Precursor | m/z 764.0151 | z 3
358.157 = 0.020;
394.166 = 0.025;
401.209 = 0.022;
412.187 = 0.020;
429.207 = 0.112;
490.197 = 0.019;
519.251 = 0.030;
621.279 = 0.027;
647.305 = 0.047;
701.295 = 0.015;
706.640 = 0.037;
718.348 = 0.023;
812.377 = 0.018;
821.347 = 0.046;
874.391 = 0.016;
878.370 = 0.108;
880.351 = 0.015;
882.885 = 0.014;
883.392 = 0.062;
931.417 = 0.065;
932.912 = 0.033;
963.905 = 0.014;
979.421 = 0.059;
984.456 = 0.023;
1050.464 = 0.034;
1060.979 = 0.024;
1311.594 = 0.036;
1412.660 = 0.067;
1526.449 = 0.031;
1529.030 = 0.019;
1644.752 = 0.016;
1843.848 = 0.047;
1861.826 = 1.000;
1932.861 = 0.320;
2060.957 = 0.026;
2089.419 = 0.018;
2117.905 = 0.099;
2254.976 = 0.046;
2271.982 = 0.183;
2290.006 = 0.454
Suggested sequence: ATGQAPPSSKGEEATGCAQESQR
P(correct): 99%
Modified residues: none; Elemental formula: C90H148N30O38S; Precursor error: -2.5 ppm; Matched intensity: 67%; Backbone bonds with an ion: 12 of 22; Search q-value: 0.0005; Protein match: CaM kinase-like vesicle-associated protein (Camkv, Q3UHL1); Taxon: Mus musculus; Neutral mass: 2289.023 Da; Residues whose order the peaks leave open: A1-T2, P7-E13, E20-R23
Ion assignments: 519.251 is y4; 647.305 is y5; 718.348 is y6; 821.347 is y7; 878.370 is y8; 979.421 is y9; 1050.464 is y10; 882.885 is y17++; 1861.826 is y18; 931.417 is y18++; 1932.861 is y19; 2060.957 is y20; 2117.905 is y21; 429.207 is b5; 1311.594 is b14; 1412.660 is b15; 874.391 is y17-NH3++; 1843.848 is y18-H2O; 412.187 is b5-NH3; 401.209 is a5

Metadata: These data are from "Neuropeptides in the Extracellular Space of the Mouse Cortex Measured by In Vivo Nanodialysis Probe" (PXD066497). The sample under study is from Mus musculus. Enzyme field: none; sample not digested. Spectra from timsTOF Pro.